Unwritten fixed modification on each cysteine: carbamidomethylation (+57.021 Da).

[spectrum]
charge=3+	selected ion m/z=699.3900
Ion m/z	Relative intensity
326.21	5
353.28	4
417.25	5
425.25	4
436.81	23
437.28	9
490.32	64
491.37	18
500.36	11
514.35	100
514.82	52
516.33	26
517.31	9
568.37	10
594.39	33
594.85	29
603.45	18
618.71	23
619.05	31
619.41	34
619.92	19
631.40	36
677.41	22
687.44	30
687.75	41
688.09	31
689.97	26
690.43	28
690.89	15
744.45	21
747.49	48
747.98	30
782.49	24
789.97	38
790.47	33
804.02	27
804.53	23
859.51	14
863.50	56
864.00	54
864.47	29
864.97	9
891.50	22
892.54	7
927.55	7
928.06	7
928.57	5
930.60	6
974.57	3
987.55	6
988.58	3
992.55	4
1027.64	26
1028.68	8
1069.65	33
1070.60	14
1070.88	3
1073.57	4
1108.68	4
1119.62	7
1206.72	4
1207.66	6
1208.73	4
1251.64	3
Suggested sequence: (carb)-DKPALGSFPLPVEVIPFAR
Estimated confidence: 35%
Precursor neutral mass: 2095.148 Da
Ions assigned: 514.35 y9++; 490.32 y4; 747.49 b14++; 619.41 y11++; 1069.65 b10; 804.02 b15++; 1027.64 y9; 603.45 y5; 491.37 y4 iso1; 1070.60 b10 iso1; 859.51 b8; 568.37 b5; 437.28 b4-H2O; 1028.68 y9 iso1; 930.60 y8

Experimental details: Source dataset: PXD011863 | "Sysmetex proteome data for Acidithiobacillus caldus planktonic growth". Species sampled: Acidithiobacillus caldus. Sample conditions: material: planktonic cells. The peptides come from proteins digested with trypsin. The instrument used was LTQ Orbitrap Elite. Low-resolution MS/MS; allow 0.5 m/z on fragment masses.